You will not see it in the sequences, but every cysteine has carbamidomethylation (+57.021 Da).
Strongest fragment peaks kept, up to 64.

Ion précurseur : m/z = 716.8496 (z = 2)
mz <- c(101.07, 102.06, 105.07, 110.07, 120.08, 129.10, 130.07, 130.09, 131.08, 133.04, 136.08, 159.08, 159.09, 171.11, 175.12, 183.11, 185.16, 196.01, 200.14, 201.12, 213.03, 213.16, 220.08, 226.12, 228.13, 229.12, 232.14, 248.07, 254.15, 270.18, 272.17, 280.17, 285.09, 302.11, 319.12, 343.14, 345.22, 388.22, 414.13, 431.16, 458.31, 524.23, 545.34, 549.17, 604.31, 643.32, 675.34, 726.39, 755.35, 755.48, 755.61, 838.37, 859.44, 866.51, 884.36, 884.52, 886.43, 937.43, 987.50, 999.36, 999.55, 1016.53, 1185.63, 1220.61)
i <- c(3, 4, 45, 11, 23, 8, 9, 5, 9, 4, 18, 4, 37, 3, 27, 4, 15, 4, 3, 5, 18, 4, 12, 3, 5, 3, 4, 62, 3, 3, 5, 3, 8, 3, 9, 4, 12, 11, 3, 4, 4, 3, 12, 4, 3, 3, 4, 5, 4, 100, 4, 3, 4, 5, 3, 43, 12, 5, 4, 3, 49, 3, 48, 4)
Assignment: SCWDEPLSIAVR, probability 99%
Elemental formula: C62H97N17O20S; Calculated mass: 1431.6816 Da; Error: +2.1 ppm; Backbone bonds with an ion: 8 of 11
What each peak is: 755.48 (y7); 248.07 (b2); 999.55 (y9); 1185.63 (y10); 884.52 (y8); 159.09 (imm. W); 175.12 (y1); 220.08 (a2); 545.34 (y5); 345.22 (y3); 866.51 (y8-H2O); 201.12 (LS internal); 133.04 (imm. C(cam)); 458.31 (y4); 549.17 (b4); 183.11 (LS-H2O internal); 102.06 (imm. E); 302.11 (WD internal); 171.11 (AV internal)

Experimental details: Source organism: Mus musculus. Sample details: material: inferior vena cava tissue; time: postoperative day 7. The protease here was trypsin. Data acquired on Q Exactive HF.